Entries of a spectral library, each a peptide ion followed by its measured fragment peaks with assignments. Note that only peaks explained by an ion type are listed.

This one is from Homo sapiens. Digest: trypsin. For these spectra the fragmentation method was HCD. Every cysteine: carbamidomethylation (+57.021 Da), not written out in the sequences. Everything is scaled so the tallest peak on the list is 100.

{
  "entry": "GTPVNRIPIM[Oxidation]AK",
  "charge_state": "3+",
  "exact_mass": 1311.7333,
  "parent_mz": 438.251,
  "peaks": [[129.102, 52, "y1-H2O"], [130.086, 27, "y1-NH3"], [131.081, 62, "a2"], [147.113, 33, "y1"], [159.076, 44, "b2"], [200.138, 10, "y2-H2O"], [218.149, 35, "y2"], [301.186, 35, "y3-CH4SO"], [358.178, 11, "internal-PIM[Oxidation]"], [365.182, 20, "y3"], [370.217, 13, "internal-VNR"], [385.561, 53, "y10+++"], [447.778, 43, "y8-CH4SO++"], [467.271, 52, "internal-PVNR"], [479.778, 56, "y8++"], [497.312, 53, "y9-CH4SO++"], [511.324, 45, "y5-CH4SO"], [529.312, 61, "y9++"], [545.839, 100, "y10-CH4SO++"], [575.320, 44, "y5"], [577.837, 48, "y10++"], [580.354, 34, "internal-PVNRI"]]
}
Confidence: 99%

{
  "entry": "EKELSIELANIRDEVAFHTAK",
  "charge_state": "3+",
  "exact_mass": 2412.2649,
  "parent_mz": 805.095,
  "peaks": [[110.072, 12, "H immonium"], [129.102, 64, "y1-H2O"], [240.134, 79, "b2-H2O"], [258.145, 18, "b2"], [319.198, 17, "y3"], [369.176, 30, "b3-H2O"], [387.187, 40, "b3"], [456.257, 15, "y4"], [482.263, 19, "b4-H2O"], [500.273, 12, "b4"], [700.868, 8, "y12++"], [736.386, 10, "y13++"], [736.889, 10, "y13++ M+1"], [784.414, 8, "y14-NH3++"], [792.929, 23, "y14++"], [799.091, 67, "precursor-H2O+++"], [848.438, 12, "y15-H2O++"], [857.448, 41, "y15++"], [905.486, 12, "y16-NH3++"], [913.993, 43, "y16++"], [948.503, 18, "y17-H2O++"], [957.506, 100, "y17++"], [1005.052, 12, "y18-H2O++"], [1014.049, 63, "y18++"], [1069.566, 21, "y19-H2O++"], [1078.571, 82, "y19++"]]
}
Confidence: 99%

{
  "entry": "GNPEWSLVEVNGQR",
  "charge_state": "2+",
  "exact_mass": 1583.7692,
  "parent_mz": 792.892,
  "peaks": [[159.092, 19, "W immonium"], [172.072, 11, "b2"], [175.119, 22, "y1"], [199.108, 35, "internal-PE-CO"], [227.103, 74, "internal-PE"], [252.098, 8, "b3-NH3"], [269.125, 10, "b3"], [274.118, 6, "internal-WS"], [360.200, 8, "y3"], [370.175, 7, "a4"], [381.140, 22, "b4-NH3"], [398.168, 9, "b4"], [413.182, 19, "internal-PEW"], [474.242, 20, "y4"], [500.217, 10, "internal-PEWS"], [567.221, 8, "b5-NH3"], [573.312, 27, "y5"], [584.247, 7, "b5"], [702.352, 52, "y6"], [801.422, 64, "y7"], [914.508, 41, "y8"], [1001.538, 100, "y9"], [1187.619, 63, "y10"], [1316.655, 12, "y11"]]
}
Confidence: 99%

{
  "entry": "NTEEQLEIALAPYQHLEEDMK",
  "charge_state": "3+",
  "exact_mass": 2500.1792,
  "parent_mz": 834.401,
  "peaks": [[185.128, 10, "internal-IA"], [188.103, 25, "a2"], [198.087, 11, "b2-H2O"], [216.098, 49, "b2"], [241.081, 8, "internal-EE-H2O"], [243.135, 13, "internal-LE"], [259.092, 9, "internal-EE"], [278.153, 34, "y2"], [314.171, 10, "internal-EIA"], [327.130, 16, "b3-H2O"], [369.139, 13, "internal-EEQ-H2O"], [371.192, 10, "internal-EQL"], [387.152, 9, "internal-EEQ"], [427.256, 11, "internal-LEIA"], [456.171, 10, "b4-H2O"], [474.180, 9, "b4"], [522.223, 9, "y4"], [645.295, 55, "y10++"], [651.264, 9, "y5"], [680.813, 35, "y11++"], [737.349, 13, "y12++"], [764.350, 9, "y6"], [772.873, 20, "y13++"], [829.417, 18, "y14++"], [893.938, 14, "y15++"], [901.407, 17, "y7"], [1011.466, 9, "b9-NH3"], [1012.440, 21, "y8-NH3"], [1289.581, 100, "y10"], [1360.621, 37, "y11"], [1473.707, 13, "y12"], [1544.738, 13, "y13"], [1545.734, 14, "y13 M+1"]]
}
Confidence: 99%